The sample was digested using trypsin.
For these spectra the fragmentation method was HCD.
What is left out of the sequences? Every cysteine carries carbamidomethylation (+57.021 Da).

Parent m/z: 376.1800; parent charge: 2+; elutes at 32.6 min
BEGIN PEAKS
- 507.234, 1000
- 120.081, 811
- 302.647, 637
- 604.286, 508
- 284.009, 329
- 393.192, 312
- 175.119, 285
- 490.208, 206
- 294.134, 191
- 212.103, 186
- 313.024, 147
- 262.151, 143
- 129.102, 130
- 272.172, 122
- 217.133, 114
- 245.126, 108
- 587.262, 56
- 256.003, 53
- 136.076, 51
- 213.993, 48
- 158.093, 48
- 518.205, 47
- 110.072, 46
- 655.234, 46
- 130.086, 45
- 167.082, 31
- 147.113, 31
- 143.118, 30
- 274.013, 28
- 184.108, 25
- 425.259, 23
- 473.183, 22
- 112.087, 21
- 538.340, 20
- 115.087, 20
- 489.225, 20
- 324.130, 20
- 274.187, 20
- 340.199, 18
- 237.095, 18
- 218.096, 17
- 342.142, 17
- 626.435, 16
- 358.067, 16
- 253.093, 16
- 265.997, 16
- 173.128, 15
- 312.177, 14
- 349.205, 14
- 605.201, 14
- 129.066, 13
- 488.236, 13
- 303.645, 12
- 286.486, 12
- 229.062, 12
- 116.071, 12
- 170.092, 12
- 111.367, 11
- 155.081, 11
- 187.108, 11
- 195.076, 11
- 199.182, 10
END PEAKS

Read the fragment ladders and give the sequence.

A precursor at m/z 376.1800 with charge 2+ means a neutral mass of 750.345 Da.

The y-ion series, read from the C-terminus, with a start of 19.018 (water plus a proton):
y1 175.119: +156.101 = R
y2 262.151: +87.032 = S
y3 393.192: +131.041 = M
y4 507.234: +114.042 = N
y5 604.286: +97.052 = P
Last y -> MH+ (whole peptide): 147.07 = F

b ladder from the N-terminus, baseline proton = 1.007:
b2 245.126: +244.119 = possibly F + P, or L/I + M
b4 490.208: +245.082 = possibly M + N
Interval from the last b ion to the full peptide (MH+ less H2O): 243.13 = possibly D + K, or R + S

Answer: the peptide is FPNMSR, with calculated mass 750.348 Da.

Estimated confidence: 99%
Interpreted peaks: 112.087: imm. R-NH3, 120.081: imm. F, 158.093: y1-NH3, 175.119: y1, 184.108: internal PN-CO, 212.103: internal PN, 217.133: a2, 245.126: b2, 262.151: y2, 294.134: y5-NH3++, 302.647: y5++, 342.142: b3-NH3, 393.192: y3, 473.183: b4-NH3, 489.225: y4-H2O, 490.208: b4, 507.234: y4, 587.262: y5-NH3, 604.286: y5